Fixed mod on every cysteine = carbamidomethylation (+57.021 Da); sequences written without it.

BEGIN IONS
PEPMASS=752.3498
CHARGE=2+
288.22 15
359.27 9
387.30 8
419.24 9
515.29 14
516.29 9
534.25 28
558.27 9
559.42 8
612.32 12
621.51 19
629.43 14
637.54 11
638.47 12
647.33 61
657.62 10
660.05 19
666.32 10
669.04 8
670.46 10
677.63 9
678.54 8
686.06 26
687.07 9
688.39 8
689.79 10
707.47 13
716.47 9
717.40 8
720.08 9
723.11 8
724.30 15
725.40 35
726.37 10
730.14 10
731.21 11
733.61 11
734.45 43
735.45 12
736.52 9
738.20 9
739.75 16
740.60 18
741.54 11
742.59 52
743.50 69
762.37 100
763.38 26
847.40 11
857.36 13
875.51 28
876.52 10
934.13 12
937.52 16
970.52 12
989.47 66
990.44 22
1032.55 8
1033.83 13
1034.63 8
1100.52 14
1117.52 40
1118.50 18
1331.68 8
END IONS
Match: TADVQNIDLDEDR (firm)
Mods: none | Chemical formula: C60H98N18O27 | Theoretical neutral mass: 1502.6849 Da | Error: +0.1 ppm | Bonds covered: 9 of 12
What each peak is:
419.24 → y3
534.25 → y4
647.33 → y5
762.37 → y6
875.51 → y7
989.47 → y8
1117.52 → y9
1331.68 → y11
666.32 → y11 2+
288.22 → b3
387.30 → b4
515.29 → b5
629.43 → b6
857.36 → b8
970.52 → b9
1100.52 → y9-NH3
612.32 → b6-NH3
725.40 → b7-NH3
359.27 → a4
743.50 → parent-H2O 2+
726.37 → b7-NH3 iso1
763.38 → y6 iso1
876.52 → y7 iso1
990.44 → y8 iso1
1118.50 → y9 iso1

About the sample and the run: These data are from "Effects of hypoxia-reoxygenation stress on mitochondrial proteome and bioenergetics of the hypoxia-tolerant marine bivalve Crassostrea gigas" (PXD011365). The sample originates from Magallana gigas. Recorded for this sample: material: gill mitochondria; extract: phosphoprotein-enriched mitochondrial proteins. Cleavage enzyme: trypsin. Fragment tolerance: 0.5 m/z.